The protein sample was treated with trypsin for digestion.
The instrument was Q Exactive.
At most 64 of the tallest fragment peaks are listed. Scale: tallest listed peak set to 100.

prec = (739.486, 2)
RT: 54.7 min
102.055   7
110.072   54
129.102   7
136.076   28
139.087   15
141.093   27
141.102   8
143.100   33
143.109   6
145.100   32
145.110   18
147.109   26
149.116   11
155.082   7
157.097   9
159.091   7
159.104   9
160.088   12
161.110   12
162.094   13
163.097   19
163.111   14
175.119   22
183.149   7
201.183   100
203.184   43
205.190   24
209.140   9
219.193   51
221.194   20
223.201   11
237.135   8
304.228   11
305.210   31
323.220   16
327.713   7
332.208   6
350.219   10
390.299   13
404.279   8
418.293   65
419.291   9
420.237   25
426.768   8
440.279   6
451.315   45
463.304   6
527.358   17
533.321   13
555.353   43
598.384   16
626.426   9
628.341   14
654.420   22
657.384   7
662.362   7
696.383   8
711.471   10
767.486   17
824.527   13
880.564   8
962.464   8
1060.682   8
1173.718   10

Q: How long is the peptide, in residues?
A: 7 amino acid residues.

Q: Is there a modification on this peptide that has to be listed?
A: Yes. Modification list: an iTRAQ 8-plex tag on the N-terminus and an iTRAQ 8-plex tag on K7.

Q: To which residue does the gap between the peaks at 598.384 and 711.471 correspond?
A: The peaks are 113.087 apart, matching leucine or isoleucine (L/I) with residue mass 113.084.

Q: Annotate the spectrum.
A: {"451.315": "y1", "598.384": "y2", "711.471": "y3", "1060.682": "y6", "418.293": "b1", "555.353": "b2", "654.420": "b3", "390.299": "a1", "527.358": "a2", "626.426": "a3", "350.219": "int HVL", "463.304": "int HVLL", "110.072": "H immonium", "305.210": "whole tag"}

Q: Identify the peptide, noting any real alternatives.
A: {"(itraq8)-LHVLLFK(itraq8)": "high"}